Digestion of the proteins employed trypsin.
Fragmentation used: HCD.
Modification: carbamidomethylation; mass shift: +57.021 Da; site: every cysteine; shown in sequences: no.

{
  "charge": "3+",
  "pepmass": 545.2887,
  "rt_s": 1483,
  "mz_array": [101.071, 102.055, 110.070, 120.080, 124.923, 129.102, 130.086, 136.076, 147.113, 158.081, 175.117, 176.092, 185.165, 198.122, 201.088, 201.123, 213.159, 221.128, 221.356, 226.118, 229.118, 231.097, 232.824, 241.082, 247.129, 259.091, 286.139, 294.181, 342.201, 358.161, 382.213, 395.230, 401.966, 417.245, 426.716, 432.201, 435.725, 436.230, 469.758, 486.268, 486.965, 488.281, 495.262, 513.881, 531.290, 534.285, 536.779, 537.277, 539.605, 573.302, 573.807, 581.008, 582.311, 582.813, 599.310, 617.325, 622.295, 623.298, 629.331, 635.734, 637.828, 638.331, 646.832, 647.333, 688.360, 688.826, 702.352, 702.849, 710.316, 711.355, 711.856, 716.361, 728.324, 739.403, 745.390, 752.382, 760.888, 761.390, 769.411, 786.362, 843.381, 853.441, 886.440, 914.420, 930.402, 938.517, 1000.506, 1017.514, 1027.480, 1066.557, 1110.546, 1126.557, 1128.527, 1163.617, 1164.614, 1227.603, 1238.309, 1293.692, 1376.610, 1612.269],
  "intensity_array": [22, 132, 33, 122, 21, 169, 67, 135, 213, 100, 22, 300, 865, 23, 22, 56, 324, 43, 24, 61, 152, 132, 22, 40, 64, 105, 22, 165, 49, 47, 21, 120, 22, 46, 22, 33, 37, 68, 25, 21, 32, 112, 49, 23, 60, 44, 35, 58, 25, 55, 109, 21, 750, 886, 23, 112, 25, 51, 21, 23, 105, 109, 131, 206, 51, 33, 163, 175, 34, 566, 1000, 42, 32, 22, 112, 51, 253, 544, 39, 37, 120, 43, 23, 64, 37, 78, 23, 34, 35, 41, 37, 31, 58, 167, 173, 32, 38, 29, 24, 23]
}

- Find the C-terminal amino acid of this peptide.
  Lysine, symbol K.

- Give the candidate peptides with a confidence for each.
  IVEEPQSNRSVTFK - 0.99

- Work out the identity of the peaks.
  y1 = 147.113 | y2 = 294.181 | y3 = 395.230 | y8 2+ = 469.758 | y9 = 1066.557 | y10 = 1163.617 | y10 2+ = 582.311 | y11 2+ = 646.832 | y12 2+ = 711.355 | y13 2+ = 760.888 | b2 = 213.159 | b3 = 342.201 | y1-H2O = 129.102 | y1-NH3 = 130.086 | y10-H2O 2+ = 573.302 | y11-H2O 2+ = 637.828 | y12-H2O 2+ = 702.352 | y13-NH3 2+ = 752.382 | a2 = 185.165 | internal PQ-CO = 198.122 | internal VT = 201.123 | internal PQ = 226.118 | internal VE = 229.118 | internal EE-CO = 231.097 | internal EE-H2O = 241.082 | internal EE = 259.091 | internal VEE = 358.161 | Imm-Q = 101.071 | Imm-E = 102.055 | Imm-F = 120.080 | y10 2+ isotope = 582.813 | y11-H2O 2+ isotope = 638.331 | y11 2+ isotope = 647.333 | y12-H2O 2+ isotope = 702.849 | y10 isotope = 1164.614

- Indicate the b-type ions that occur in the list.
  b2 and b3.